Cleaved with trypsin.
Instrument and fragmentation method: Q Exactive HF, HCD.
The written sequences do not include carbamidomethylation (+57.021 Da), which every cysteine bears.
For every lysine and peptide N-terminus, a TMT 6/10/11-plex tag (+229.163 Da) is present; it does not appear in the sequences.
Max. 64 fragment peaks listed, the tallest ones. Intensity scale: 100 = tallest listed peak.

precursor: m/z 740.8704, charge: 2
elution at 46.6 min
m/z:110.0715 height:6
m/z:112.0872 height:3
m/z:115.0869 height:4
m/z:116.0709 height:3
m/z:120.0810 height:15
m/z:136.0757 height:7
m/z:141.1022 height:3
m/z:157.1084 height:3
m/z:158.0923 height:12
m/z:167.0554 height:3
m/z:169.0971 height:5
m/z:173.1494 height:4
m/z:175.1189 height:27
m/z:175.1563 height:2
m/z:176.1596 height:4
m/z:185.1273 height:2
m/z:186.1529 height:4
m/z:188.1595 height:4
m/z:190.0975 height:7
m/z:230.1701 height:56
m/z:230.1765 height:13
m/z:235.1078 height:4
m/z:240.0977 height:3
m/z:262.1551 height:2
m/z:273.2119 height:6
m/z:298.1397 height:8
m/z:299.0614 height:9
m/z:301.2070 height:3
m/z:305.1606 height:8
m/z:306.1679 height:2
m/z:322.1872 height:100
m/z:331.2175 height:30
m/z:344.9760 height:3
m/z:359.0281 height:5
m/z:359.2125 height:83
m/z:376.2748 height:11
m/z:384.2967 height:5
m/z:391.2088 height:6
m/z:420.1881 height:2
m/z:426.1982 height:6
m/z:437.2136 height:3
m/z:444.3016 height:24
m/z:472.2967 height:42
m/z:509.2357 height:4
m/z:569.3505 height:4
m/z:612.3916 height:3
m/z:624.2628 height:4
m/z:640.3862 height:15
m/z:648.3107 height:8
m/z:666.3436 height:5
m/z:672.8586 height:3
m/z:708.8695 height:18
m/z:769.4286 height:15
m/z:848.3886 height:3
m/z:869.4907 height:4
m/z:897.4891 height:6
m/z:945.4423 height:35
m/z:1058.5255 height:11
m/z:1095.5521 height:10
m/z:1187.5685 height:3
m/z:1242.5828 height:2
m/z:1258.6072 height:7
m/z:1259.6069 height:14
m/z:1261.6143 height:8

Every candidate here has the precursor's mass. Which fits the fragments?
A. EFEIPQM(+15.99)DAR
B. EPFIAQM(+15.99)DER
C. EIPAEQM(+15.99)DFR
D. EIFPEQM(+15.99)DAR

C, namely EIPAEQM(+15.99)DFR.

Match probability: 99%
Matched peaks:
112.0872,R-NH3 immonium
120.0810,F immonium
141.1022,internal PA-CO
157.1084,y1-H2O
158.0923,y1-NH3
169.0971,internal PA
175.1189,y1
230.1701,tag ion
298.1397,internal PAE
305.1606,y2-NH3
322.1872,y2
331.2175,a1
359.2125,b1
420.1881,y3-NH3
426.1982,internal PAEQ
437.2136,y3
444.3016,a2
472.2967,b2
569.3505,b3
612.3916,a4
640.3862,b4
648.3107,y5-CH4SO
708.8695,prec-CH4SO++
769.4286,b5
848.3886,y7-CH4SO
869.4907,a6
897.4891,b6
945.4423,y8-CH4SO
1058.5255,y9-CH4SO
1095.5521,b8-CH4SO